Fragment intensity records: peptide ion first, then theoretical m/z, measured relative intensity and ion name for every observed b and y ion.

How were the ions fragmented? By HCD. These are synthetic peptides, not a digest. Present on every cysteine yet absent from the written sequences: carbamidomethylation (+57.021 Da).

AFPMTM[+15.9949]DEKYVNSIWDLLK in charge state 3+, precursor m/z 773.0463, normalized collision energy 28
1050.013   999 y17 2+; 935.966   333 y15 2+; 988.546   333 y8; 219.113   296 b2; 674.387   222 y5; 147.113   148 y1;
373.281   148 y3; 754.411   148 y12 2+; 1001.487   148 y16 2+; 260.197   111 y2; 874.503   111 y7; 1087.615   111 y9;
488.308   74 y4; 787.471   74 y6; 885.443   74 y14 2+; 1250.678   74 y10; 811.925   37 y13 2+

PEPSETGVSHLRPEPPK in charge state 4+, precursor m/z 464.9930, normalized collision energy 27
544.290   999 y15 3+; 227.103   300 b2; 608.844   240 y11 2+; 530.799   230 y9 2+; 767.405   220 y14 2+; 341.218   150 y3;
659.367   150 y12 2+; 723.889   120 y13 2+; 645.826   110 b12 2+; 147.113   90 y1; 540.230   80 b5; 439.914   70 y12 3+;
244.166   60 y2; 580.333   60 y10 2+; 698.299   60 b7; 406.231   50 y11 3+; 487.283   50 y8 2+; 694.352   50 b13 2+;
463.237   40 b13 3+; 171.113   30 y3 2+; 354.201   30 y9 3+; 387.224   30 y10 3+; 411.187   30 b4; 506.251   30 b14 3+;
325.191   20 y8 3+; 418.753   20 y7 2+; 511.939   20 y14 3+; 836.499   20 y7; 430.886   10 b12 3+; 567.314   10 y5;
570.953   10 b16 3+

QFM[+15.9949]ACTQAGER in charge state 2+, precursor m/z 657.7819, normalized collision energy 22
661.326   999 y6; 892.394   999 y8; 821.357   835 y7; 361.183   643 y3; 432.220   630 y4; 520.218   520 y9 2+;
560.279   493 y5; 1039.430   493 y9; 276.134   383 b2; 494.207   383 b4; 593.753   219 y10 2+; 175.119   192 y1;
423.170   192 b3; 304.162   82 y2; 654.237   55 b5; 755.285   41 b6; 883.344   41 b7; 954.381   41 b8;
1186.498   41 y10; 1140.445   27 b10; 411.182   14 y7 2+; 446.701   14 y8 2+

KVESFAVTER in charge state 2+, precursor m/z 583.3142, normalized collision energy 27
938.458   999 y8; 1037.526   500 y9; 575.315   470 y5; 809.415   380 y7; 228.171   150 b2; 722.383   140 y6;
357.213   110 b3; 175.119   80 y1; 405.209   80 y3; 504.278   80 y4; 591.314   50 b5; 761.419   40 b7;
444.245   30 b4; 662.351   30 b6; 991.509   30 b9; 304.162   20 y2; 519.267   10 y9 2+

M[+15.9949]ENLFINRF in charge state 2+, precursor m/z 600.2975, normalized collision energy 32
696.383   999 y5; 549.314   659 y4; 923.510   659 y7; 809.467   490 y6; 277.085   400 b2; 436.230   390 y3;
391.128   380 b3; 504.212   180 b4; 1052.552   130 y8; 322.187   70 y2; 651.281   30 b5; 166.086   10 y1;
348.695   10 y5 2+

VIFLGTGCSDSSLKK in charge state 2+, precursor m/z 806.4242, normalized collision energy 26
700.348   999 y13 2+; 1139.536   769 y11; 360.228   609 b3; 213.160   330 b2; 981.467   270 y9; 626.814   230 y12 2+;
1082.515   200 y10; 1252.620   200 y12; 1399.689   200 y13; 756.890   110 y14 2+; 562.356   100 y5; 473.312   90 b4;
570.272   90 y11 2+; 147.113   80 y1; 924.445   80 y8; 764.415   70 y7; 530.334   60 b5; 275.208   50 y2;
1050.492   40 b10; 631.381   30 b6; 475.324   10 y4; 541.761   10 y10 2+

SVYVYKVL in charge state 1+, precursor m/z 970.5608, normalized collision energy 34
350.171   999 b3; 449.239   430 b4; 839.466   230 b7; 187.108   140 b2; 359.265   140 y3; 522.329   70 y4;
612.303   70 b5; 740.398   30 b6; 784.460   20 y6; 231.170   10 y2; 621.397   10 y5

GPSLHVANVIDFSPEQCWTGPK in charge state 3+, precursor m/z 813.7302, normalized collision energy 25
551.753   999 y9 2+; 1102.499   809 y9; 595.269   250 y10 2+; 552.296   230 b11 2+; 875.473   230 b9; 1189.531   170 y10;
1337.685   170 b13; 669.346   160 b13 2+; 1451.626   110 y12; 438.240   100 b9 2+; 988.557   100 b10; 748.345   90 y6;
301.187   80 y3; 625.830   80 b12 2+; 1250.653   80 b12; 776.405   70 b8; 876.403   70 y7; 1005.446   60 y8;
402.235   50 y4; 668.803   50 y11 2+; 1103.584   50 b11; 1336.599   50 y11; 494.782   40 b10 2+; 588.314   40 y5;
591.325   40 b6; 662.362   40 b7; 244.166   30 y2; 492.257   20 b5; 438.705   10 y7 2+; 846.423   10 b16 2+

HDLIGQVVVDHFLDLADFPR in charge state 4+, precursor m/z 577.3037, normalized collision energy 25
794.910   999 b14 2+; 772.399   789 y13 2+; 534.267   709 y4; 664.341   649 b6; 722.865   480 y12 2+; 605.304   400 y5;
821.933   380 y14 2+; 419.240   370 y3; 763.410   350 b7; 851.452   350 b15 2+; 479.261   210 b4; 332.674   160 b6 2+;
536.283   160 b5; 382.208   140 b7 2+; 272.172   130 y2; 833.415   110 y7; 673.330   100 y11 2+; 366.177   90 b3;
680.854   90 b12 2+; 303.156   70 y5 2+; 607.320   70 b11 2+; 718.388   70 y6; 359.698   60 y6 2+; 615.817   60 y10 2+;
737.396   60 b13 2+; 431.743   50 b8 2+; 253.093   40 b2; 944.484   40 b17 2+; 946.499   40 y8; 1093.568   40 y9;
267.637   20 y4 2+; 530.275   20 b14 3+; 711.365   20 b19 3+; 862.478   20 b8; 175.119   10 y1; 210.124   10 y3 2+;
240.134   10 b4 2+; 886.970   10 b16 2+

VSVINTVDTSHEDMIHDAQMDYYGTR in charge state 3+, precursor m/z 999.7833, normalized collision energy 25
905.382   999 y7; 1300.045   999 y22 2+; 286.176   624 b3; 1142.965   624 y19 2+; 1243.023   624 y21 2+; 1192.500   500 y20 2+;
1356.564   500 y11; 678.786   375 y11 2+; 1085.452   375 y18 2+; 187.108   250 b2; 399.260   250 b4; 659.315   250 y5;
1104.478   250 y9; 1219.505   250 y10; 889.923   125 b16 2+; 991.412   125 y16 2+; 1033.441   125 y8; 1034.928   125 y17 2+